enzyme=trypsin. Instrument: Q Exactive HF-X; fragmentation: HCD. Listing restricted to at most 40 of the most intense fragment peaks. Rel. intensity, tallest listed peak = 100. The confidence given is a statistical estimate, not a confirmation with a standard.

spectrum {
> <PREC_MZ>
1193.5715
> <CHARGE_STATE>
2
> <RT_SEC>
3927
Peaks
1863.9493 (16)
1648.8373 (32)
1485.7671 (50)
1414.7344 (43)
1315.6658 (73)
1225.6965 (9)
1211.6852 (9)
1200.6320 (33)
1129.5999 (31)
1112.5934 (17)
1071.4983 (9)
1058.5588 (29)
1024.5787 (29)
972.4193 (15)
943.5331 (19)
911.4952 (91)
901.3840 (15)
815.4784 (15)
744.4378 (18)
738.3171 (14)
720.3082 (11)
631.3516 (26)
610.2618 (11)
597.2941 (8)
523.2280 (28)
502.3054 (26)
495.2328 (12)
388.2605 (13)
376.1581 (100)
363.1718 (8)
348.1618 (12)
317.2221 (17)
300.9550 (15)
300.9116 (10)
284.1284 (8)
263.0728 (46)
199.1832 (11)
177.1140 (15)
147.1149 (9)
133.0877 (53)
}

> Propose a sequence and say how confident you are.
* M(+15.99)DLFSQYAVDAADQALENAGLK (good)

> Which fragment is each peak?
147.1149	y1
263.0728	b2
317.2221	y3
348.1618	a3
363.1718	FSQ internal
376.1581	b3
388.2605	y4
495.2328	a4
502.3054	y5
523.2280	b4
610.2618	b5
631.3516	y6
720.3082	b6-H2O
738.3171	b6
744.4378	y7
815.4784	y8
901.3840	b7
943.5331	y9
972.4193	b8
1058.5588	y10
1071.4983	b9
1129.5999	y11
1200.6320	y12
1315.6658	y13
1414.7344	y14
1485.7671	y15
1648.8373	y16
1863.9493	y18

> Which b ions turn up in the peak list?
b2, b3, b4, b5, b6, b7, b8 and b9.